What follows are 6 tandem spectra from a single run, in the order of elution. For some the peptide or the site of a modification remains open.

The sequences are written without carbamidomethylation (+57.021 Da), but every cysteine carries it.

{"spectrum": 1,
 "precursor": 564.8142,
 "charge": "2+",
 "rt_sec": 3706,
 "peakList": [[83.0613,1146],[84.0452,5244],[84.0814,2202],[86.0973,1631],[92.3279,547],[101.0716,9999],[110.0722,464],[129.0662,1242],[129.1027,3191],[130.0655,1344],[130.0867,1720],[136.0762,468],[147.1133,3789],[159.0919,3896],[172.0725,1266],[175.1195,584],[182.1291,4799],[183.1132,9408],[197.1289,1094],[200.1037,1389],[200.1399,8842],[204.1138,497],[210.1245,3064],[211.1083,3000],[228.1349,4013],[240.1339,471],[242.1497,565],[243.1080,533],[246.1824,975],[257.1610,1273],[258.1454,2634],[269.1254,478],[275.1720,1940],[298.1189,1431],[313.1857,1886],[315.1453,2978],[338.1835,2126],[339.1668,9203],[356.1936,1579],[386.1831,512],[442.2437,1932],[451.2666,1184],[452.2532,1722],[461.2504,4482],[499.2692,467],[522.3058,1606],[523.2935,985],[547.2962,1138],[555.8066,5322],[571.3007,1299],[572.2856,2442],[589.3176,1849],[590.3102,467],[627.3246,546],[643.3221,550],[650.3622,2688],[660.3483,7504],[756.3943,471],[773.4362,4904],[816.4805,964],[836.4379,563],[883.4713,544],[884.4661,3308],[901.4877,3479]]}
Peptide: QVQLAQWQK
Estimated probability: 99%
Calculated monoisotopic mass: 1127.6087 Da
From protein: Cytochrome c oxidase assembly factor 3 homolog, mitochondrial (Coa3, Q9D2R6)
Taxon: Mus musculus
Precursor neutral mass: 1127.614 Da
Fragment annotation: 84.0452 [imm(Q-NH3)]; 84.0814 [imm(K-NH3)]; 86.0973 [imm(L/I)]; 101.0716 [a_1]; 129.1027 [y_1-H2O]; 130.0867 [y_1-NH3]; 147.1133 [y_1]; 159.0919 [imm(W)]; 200.1037 [internal AQ]; 200.1399 [a_2]; 210.1245 [b_2-H2O]; 211.1083 [b_2-NH3]; 228.1349 [b_2]; 242.1497 [internal QL]; 257.1610 [y_2-H2O]; 258.1454 [y_2-NH3]; 275.1720 [y_2]; 313.1857 [internal QLA]; 315.1453 [internal QW]; 338.1835 [b_3-H2O]; 339.1668 [b_3-NH3]; 356.1936 [b_3]; 386.1831 [internal AQW]; 451.2666 [b_4-H2O]; 452.2532 [b_4-NH3]; 461.2504 [y_3]; 499.2692 [internal LAQW]; 522.3058 [b_5-H2O]; 523.2935 [b_5-NH3]; 555.8066 [prec-H2O(2+)]; 571.3007 [y_4-H2O]; 572.2856 [y_4-NH3]; 643.3221 [y_5-NH3]; 650.3622 [b_6-H2O]; 660.3483 [y_5]; 773.4362 [y_6]; 836.4379 [b_7-H2O]; 884.4661 [y_7-NH3]; 901.4877 [y_7]

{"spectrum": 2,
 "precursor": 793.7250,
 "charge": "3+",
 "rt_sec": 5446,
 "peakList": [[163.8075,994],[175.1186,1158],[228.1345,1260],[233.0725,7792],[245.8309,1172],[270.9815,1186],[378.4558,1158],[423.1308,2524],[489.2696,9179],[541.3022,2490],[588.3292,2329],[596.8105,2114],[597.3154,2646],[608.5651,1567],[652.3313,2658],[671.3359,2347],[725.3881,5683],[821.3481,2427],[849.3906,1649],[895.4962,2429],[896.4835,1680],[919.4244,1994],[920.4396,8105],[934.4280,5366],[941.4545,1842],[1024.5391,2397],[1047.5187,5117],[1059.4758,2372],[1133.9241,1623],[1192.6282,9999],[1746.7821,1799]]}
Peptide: KENAEVSWDQPAEGLHNWIR
Estimated probability: 90%
Calculated monoisotopic mass: 2378.1404 Da
From protein: Mitochondrial 10-formyltetrahydrofolate dehydrogenase (Aldh1l2, Q8K009)
Taxon: Mus musculus
Precursor neutral mass: 2378.153 Da
Fragment annotation: 175.1186 [y_1]; 588.3292 [y_4]; 596.8105 [y_10(2+)]; 597.3154 [y_10(2+) iso1]; 652.3313 [y_11-NH3(2+)]; 671.3359 [b_6]; 725.3881 [y_5]; 895.4962 [y_7]; 1024.5391 [y_8]; 1059.4758 [b_9]; 1192.6282 [y_10]

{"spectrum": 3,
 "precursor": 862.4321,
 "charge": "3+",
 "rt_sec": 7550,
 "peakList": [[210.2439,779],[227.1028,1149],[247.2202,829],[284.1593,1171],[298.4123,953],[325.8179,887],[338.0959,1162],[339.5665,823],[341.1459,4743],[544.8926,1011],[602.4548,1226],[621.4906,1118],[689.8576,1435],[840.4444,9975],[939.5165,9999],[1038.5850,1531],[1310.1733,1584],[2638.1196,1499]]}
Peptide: TSLLSELCSESPENVVSTTGFSIK
Estimated probability: 60%
Precursor neutral mass: 2584.274 Da
Fragment annotation: 227.1028 [internal PE]; 284.1593 [b_3-H2O]; 341.1459 [internal PEN]; 689.8576 [y_13(2+)]; 840.4444 [y_8]; 939.5165 [y_9]; 1038.5850 [y_10]

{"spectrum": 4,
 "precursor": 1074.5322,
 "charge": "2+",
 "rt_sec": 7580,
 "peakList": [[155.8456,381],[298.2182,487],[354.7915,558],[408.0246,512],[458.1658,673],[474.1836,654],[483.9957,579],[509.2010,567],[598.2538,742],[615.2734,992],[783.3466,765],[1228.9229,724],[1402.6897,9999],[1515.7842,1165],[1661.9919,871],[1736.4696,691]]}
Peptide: QSGSTTALPLYFVGLYCDR
Estimated probability: 60%
Precursor neutral mass: 2147.050 Da
Fragment annotation: 615.2734 [b_7-H2O]; 783.3466 [y_6]; 1402.6897 [y_11]; 1515.7842 [y_12]

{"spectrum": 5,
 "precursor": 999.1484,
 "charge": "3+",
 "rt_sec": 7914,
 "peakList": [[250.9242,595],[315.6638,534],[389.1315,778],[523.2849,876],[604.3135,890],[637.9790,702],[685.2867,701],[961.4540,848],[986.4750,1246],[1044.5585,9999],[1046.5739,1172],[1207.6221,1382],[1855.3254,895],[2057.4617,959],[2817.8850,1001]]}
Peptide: ATLDEEDLVDSLSEGDVYPNGLQVNFR
Estimated probability: 60%
Precursor neutral mass: 2994.423 Da
Fragment annotation: 389.1315 [internal SEGD]; 604.3135 [y_10(2+)]; 986.4750 [b_9]; 1044.5585 [y_9]; 1207.6221 [y_10]

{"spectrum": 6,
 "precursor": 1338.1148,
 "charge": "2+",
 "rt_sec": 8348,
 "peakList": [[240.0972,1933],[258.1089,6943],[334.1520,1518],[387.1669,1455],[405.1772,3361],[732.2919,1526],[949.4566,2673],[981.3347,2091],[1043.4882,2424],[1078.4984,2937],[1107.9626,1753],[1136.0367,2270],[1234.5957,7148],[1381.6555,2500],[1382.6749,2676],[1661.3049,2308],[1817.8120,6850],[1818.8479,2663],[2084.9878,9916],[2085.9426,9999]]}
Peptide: EQFWPAVCEFFGVEATGEESSIR
Estimated probability: 90%
Calculated monoisotopic mass: 2674.2010 Da
From protein: NADPH--cytochrome P450 reductase (Por, P37040)
Taxon: Mus musculus
Precursor neutral mass: 2674.215 Da
Fragment annotation: 240.0972 [b_2-H2O]; 258.1089 [b_2]; 387.1669 [b_3-H2O]; 405.1772 [b_3]; 949.4566 [y_9]; 1078.4984 [y_10]; 1136.0367 [y_20(2+)]; 1234.5957 [y_12]; 1381.6555 [y_13]; 1817.8120 [y_16]; 2084.9878 [y_19]

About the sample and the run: The sample material stems from Mus musculus. Peptides were generated by digestion with trypsin. Acquisition: HCD on Q Exactive.